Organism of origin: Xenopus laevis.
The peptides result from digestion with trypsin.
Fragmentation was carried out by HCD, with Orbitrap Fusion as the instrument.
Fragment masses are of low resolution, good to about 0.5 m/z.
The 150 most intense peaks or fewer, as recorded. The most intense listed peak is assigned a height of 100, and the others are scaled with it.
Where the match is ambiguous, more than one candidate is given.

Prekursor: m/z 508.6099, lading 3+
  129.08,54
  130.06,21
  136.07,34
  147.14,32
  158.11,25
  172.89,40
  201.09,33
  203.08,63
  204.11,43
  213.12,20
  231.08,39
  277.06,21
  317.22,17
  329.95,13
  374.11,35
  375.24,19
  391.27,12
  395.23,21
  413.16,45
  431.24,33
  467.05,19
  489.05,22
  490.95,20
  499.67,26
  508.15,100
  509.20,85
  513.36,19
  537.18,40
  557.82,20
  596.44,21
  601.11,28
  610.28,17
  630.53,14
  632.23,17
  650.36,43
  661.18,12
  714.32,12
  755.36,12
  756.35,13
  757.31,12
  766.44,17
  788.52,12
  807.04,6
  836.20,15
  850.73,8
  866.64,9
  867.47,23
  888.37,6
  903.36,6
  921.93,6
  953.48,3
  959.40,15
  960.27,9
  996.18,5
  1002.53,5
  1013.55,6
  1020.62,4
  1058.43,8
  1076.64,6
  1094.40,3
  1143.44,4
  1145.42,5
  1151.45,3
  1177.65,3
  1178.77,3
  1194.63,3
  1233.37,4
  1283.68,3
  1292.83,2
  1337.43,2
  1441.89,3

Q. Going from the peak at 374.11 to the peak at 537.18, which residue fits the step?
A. Observed difference: 163.07. Matching residue: tyrosine (Y). Residue mass: 163.06.

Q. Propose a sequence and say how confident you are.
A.
1. MVVTVQTDLYGIGK, 99%

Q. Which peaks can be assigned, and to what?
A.
m/z 129.08: y1-H2O
m/z 136.07: imm(Y)
m/z 147.14: y1
m/z 203.08: a2
m/z 204.11: y2
m/z 213.12: b2-H2O
m/z 231.08: b2
m/z 317.22: y3
m/z 374.11: y4
m/z 413.16: b4-H2O
m/z 431.24: b4
m/z 537.18: y5
m/z 650.36: y6
m/z 661.18: b12++
m/z 1177.65: y11-NH3
m/z 1194.63: y11